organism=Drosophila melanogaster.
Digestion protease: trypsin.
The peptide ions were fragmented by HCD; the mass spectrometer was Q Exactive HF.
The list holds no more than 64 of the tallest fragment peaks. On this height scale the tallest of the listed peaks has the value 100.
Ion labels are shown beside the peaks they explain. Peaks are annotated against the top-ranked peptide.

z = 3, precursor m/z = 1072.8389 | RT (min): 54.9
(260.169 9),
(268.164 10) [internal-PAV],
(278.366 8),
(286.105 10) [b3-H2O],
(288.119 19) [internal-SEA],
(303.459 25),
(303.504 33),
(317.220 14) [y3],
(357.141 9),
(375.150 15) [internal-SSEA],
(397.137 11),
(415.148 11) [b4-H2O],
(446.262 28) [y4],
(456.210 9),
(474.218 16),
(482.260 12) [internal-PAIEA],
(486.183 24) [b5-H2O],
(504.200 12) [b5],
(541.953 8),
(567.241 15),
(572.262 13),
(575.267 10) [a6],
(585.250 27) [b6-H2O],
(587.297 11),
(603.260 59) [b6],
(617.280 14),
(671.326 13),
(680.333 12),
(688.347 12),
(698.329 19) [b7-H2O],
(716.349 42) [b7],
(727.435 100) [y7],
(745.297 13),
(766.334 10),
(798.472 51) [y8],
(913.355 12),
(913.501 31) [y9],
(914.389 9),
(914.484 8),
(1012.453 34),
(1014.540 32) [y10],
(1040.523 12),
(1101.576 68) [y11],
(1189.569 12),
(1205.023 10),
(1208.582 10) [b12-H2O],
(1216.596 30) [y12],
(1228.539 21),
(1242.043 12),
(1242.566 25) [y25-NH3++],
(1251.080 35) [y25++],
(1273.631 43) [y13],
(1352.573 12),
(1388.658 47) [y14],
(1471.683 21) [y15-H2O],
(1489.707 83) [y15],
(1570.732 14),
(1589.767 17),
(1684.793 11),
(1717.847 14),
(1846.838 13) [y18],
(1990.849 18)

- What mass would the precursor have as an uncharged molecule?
  Applying (m/z − 1.00728) × 3 yields 3215.495 Da.

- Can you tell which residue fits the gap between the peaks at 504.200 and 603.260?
  The observed gap, 99.060, agrees with the residue mass of valine (V), 99.068.

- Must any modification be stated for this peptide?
  Yes. Modification list: deamidation on N19.

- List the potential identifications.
  ESSEAVLPAVENGSEEVTN[Deamidated]GDSTDAPAIEAVK - 99%